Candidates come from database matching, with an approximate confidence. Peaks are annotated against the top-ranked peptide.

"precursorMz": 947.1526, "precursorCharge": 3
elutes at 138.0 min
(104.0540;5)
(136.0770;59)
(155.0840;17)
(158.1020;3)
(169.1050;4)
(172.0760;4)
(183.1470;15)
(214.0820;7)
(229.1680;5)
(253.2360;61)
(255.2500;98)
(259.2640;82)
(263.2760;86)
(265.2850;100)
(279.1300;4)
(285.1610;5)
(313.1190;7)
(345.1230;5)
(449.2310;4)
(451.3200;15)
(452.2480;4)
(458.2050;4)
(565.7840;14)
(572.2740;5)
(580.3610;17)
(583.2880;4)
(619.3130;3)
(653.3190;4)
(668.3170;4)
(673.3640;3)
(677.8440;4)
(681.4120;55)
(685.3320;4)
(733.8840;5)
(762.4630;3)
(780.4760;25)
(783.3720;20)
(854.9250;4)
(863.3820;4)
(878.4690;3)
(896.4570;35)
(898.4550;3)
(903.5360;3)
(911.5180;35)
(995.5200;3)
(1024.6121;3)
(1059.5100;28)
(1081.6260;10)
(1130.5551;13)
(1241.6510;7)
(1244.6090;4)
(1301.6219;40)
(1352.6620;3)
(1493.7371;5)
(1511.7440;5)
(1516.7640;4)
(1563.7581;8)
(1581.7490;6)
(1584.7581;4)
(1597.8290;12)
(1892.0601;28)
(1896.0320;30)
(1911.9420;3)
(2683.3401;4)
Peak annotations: {"y1 +K[+304.2071]": 451.32, "y2 +E": 580.36, "y3 +T": 681.41, "y4 +V": 780.48, "y5 +M": 911.52, "y6 +I": 1024.61, "y7 +G": 1081.63, "y8 +C[+57.0215]": 1241.65, "b1 +[+304.2071]-M[+15.9949]": 452.25, "b2 +M": 583.29, "b4 +AE": 783.37, "b5 +I": 896.46, "b6 +Y": 1059.51, "b7 +A": 1130.56, "b8 +N": 1244.61, "b9 +G": 1301.62, "b11 +PI": 1511.74, "y4-H2O": 762.46, "b6-CH4SO": 995.52, "b11-H2O": 1493.74, "b12-NH3": 1581.75, "int. PISC[+57.0215]": 458.21, "M immonium": 104.05, "Y immonium": 136.08}
Rank 1: [+304.2071]-M[+15.9949]MAEIYANGPISC[+57.0215]GIMVTEK[+304.2071] [95%]; alternatively [+304.2071]-MM[+15.9949]AEIYANGPISC[+57.0215]GIMVTEK[+304.2071] [5%]
These differ only in where the modification sits.
Modifications: a TMTpro tag on the N-terminus, oxidation on M1, carbamidomethylation on C13 and a TMTpro tag on K20
Elemental formula: C110[13C]14H205N25[15N]4O37S4
Calculated mass: 2838.4285 Da
Precursor error: +2.6 ppm
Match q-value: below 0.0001
Protein match: Cathepsin Z (ctsz, Q9EPP7)
Protein positions: 204-223
Taxon: Cricetulus griseus
Measured neutral mass: 2838.436 Da
Order not shown by the fragments: A3-E4, P10-I11

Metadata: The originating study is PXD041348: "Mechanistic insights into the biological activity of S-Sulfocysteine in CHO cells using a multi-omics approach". Source organism: Cricetulus griseus. Conditions of this sample: run type: fraction series; strain: CHO-K1 GS; material: cells; extract: tryptic peptides, high pH reversed-phase fraction; fraction: fraction 4. The protein sample was treated with trypsin for digestion. Analysis was carried out on timsTOF Pro.